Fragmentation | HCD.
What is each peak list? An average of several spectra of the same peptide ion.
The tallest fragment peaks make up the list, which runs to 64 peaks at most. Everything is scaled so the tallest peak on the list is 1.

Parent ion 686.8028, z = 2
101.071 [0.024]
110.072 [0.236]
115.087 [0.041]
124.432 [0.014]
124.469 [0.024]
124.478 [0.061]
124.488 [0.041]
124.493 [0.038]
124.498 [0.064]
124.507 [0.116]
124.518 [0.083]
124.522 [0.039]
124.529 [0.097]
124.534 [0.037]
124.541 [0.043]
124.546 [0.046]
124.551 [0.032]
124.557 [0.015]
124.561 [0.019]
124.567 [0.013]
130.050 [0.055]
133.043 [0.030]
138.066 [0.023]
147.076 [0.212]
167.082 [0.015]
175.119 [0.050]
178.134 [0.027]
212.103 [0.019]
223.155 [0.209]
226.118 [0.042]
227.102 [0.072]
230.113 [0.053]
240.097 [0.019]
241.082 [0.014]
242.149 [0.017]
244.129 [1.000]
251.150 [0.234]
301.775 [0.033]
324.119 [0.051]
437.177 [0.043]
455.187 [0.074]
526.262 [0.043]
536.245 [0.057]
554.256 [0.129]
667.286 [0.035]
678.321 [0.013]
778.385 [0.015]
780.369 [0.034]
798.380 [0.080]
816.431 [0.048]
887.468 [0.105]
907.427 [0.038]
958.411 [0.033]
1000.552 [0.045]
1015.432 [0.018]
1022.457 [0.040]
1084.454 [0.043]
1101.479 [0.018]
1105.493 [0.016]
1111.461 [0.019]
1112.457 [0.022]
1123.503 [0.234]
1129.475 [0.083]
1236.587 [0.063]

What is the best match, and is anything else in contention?
ETSHVMLC(cam)GNPQ
Match confidence: 0.99
Alternatives: none

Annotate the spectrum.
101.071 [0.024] immonium Q
110.072 [0.236] immonium H
115.087 [0.041] ?
124.432 [0.014] ?
124.469 [0.024] ?
124.478 [0.061] ?
124.488 [0.041] ?
124.493 [0.038] ?
124.498 [0.064] ?
124.507 [0.116] ?
124.518 [0.083] ?
124.522 [0.039] ?
124.529 [0.097] ?
124.534 [0.037] ?
124.541 [0.043] ?
124.546 [0.046] ?
124.551 [0.032] ?
124.557 [0.015] ?
124.561 [0.019] ?
124.567 [0.013] ?
130.050 [0.055] y1-NH3
133.043 [0.030] immonium C(cam)
138.066 [0.023] ?
147.076 [0.212] y1
167.082 [0.015] ?
175.119 [0.050] ?
178.134 [0.027] ?
212.103 [0.019] internal NP
223.155 [0.209] ?
226.118 [0.042] y2-H2O
227.102 [0.072] y2-NH3
230.113 [0.053] ?
240.097 [0.019] ?
241.082 [0.014] ?
242.149 [0.017] ?
244.129 [1.000] y2
251.150 [0.234] ?
301.775 [0.033] ?
324.119 [0.051] ?
437.177 [0.043] b4-H2O
455.187 [0.074] b4
526.262 [0.043] a5
536.245 [0.057] b5-H2O
554.256 [0.129] b5
667.286 [0.035] b6-H2O
678.321 [0.013] ?
778.385 [0.015] ?
780.369 [0.034] b7-H2O
798.380 [0.080] b7
816.431 [0.048] ?
887.468 [0.105] ?
907.427 [0.038] ?
958.411 [0.033] b8
1000.552 [0.045] ?
1015.432 [0.018] b9
1022.457 [0.040] ?
1084.454 [0.043] ?
1101.479 [0.018] a10
1105.493 [0.016] ?
1111.461 [0.019] b10-H2O
1112.457 [0.022] b10-NH3
1123.503 [0.234] ?
1129.475 [0.083] b10
1236.587 [0.063] ?

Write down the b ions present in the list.
b4, b5, b7, b8, b9 and b10.